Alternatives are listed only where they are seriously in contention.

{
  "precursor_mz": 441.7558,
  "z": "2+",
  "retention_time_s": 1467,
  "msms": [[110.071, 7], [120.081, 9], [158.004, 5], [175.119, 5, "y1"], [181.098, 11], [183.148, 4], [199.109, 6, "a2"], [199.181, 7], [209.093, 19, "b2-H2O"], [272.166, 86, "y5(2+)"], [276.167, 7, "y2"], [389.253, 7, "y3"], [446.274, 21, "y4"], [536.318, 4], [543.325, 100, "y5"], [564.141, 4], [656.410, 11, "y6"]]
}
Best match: EPLPGLTR
Chance of being right: 99%
Mods: none
Calculated monoisotopic mass: 881.4971 Da
Error: -0.0 ppm
Source protein: Leukocyte receptor cluster member 8 (LENG8, Q96PV6)
Protein positions: 338-345
Protein's organism: Homo sapiens
Measured neutral mass: 881.497 Da
Residues the ladder does not order: E1-P2

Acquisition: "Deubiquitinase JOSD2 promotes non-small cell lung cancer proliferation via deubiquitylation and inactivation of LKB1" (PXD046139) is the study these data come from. This one is from Homo sapiens. Sample conditions: material: cell lysate affinity pull-down. Protein digestion was performed with trypsin. Fragmentation by HCD; spectra measured on Q Exactive Plus.